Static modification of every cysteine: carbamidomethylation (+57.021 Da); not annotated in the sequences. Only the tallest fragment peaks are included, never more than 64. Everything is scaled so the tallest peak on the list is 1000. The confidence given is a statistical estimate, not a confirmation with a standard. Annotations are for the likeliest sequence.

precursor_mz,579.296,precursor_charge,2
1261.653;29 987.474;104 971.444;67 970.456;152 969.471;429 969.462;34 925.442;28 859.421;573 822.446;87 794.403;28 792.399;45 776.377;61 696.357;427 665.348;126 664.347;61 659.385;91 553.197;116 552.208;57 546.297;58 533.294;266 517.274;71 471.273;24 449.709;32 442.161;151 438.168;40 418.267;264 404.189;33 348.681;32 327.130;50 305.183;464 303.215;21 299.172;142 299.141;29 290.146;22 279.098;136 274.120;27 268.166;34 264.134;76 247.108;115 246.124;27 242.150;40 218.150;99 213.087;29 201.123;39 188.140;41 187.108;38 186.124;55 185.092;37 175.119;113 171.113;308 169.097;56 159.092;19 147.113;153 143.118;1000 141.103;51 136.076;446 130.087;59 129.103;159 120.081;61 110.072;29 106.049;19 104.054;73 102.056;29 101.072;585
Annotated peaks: 143.118 is a2, 101.072 is Q immonium, 859.421 is y7, 305.183 is y3, 136.076 is Y immonium, 969.471 is y8-H2O, 696.357 is y6, 171.113 is b2, 533.294 is y5, 418.267 is y4, 129.103 is y1-H2O, 147.113 is y1, 970.456 is y8-NH3, 442.161 is int(YYD), 299.172 is b3, 279.098 is int(YD), 987.474 is y8, 218.150 is y2, 130.087 is y1-NH3, 242.150 is int(LQ), 201.123 is y2-NH3, 348.681 is y6^2+
Leading candidate: GLQYYDISAK (almost certain)
Elemental formula: C53H80N12O17
Share of listed intensity explained: 74%
Bonds covered: 8 of 9
Protein: GTP-binding nuclear protein (Tb03.27F10.90, Q57WZ3)
Residues: 145-154
Protein's organism: Trypanosoma brucei

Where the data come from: The sample derives from Trypanosoma brucei. Protease: trypsin. Run on Q Exactive. These are deconvoluted peaks, so an ion of higher charge, the precursor included, can appear at its 1+ m/z.